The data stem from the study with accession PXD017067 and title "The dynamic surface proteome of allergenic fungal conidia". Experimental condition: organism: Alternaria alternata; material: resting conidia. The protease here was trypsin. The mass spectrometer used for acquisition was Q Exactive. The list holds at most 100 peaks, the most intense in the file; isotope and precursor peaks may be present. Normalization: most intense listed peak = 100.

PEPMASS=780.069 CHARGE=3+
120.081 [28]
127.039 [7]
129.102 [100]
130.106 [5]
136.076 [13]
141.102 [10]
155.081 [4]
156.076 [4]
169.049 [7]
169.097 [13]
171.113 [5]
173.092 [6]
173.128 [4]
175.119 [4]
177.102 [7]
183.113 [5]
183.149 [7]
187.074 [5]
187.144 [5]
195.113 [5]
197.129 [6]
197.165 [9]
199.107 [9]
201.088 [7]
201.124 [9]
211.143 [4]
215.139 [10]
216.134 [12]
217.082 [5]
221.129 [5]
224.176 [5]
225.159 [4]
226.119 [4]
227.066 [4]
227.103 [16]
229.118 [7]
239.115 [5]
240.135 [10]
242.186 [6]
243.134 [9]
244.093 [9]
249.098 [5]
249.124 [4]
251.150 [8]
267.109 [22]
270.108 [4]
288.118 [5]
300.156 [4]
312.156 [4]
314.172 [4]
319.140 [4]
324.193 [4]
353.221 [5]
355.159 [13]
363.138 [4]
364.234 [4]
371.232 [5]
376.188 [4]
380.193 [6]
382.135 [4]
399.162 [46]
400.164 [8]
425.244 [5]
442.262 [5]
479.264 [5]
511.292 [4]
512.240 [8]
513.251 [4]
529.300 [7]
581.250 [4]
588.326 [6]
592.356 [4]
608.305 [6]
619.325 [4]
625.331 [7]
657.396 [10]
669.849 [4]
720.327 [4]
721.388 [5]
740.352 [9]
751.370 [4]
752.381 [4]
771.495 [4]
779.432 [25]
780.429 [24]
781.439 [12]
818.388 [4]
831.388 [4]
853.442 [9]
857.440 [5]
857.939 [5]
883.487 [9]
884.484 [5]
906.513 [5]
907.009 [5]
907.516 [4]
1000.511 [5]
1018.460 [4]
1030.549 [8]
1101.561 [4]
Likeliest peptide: KLEASKPEPAADTFLDLLHEN
Confidence in the match: 99%
Modified residues: none | Chemical formula: C104H164N26O35 | Calculated monoisotopic mass: 2337.1852 Da | Intensity explained: 36% | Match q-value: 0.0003 | From protein: 60S ribosomal protein (AA0117_g3753, A0A177DWF9) | Location: 351-371 | Measured neutral mass: 2337.185 Da | Order not fixed by the main ion series: K1-L2, P7-E8, P9-D12, H19-N21
Explained peaks:
399.162  y3
512.240  y4
625.331  y5
740.352  y6
853.442  y7
1000.511  y8
1101.561  y9
242.186  b2
371.232  b3
442.262  b4
529.300  b5
657.396  b6
883.487  b8
619.325  b12^2
669.849  b13^2
857.440  b16^2
244.093  y2-18
382.135  y3-17
608.305  y5-17
224.176  b2-18
225.159  b2-17
353.221  b3-18
425.244  b4-17
511.292  b5-18
1030.549  b19-17^2
240.135  PAA internal
270.108  EAS-18 internal
288.118  EAS internal
314.172  LEA internal
355.159  PAAD internal
364.234  LLH internal
376.188  FLD internal
380.193  LHE internal
479.264  DLLH internal
120.081  imm F
400.164  y3 iso1
857.939  b16^2 iso1
884.484  b8 iso1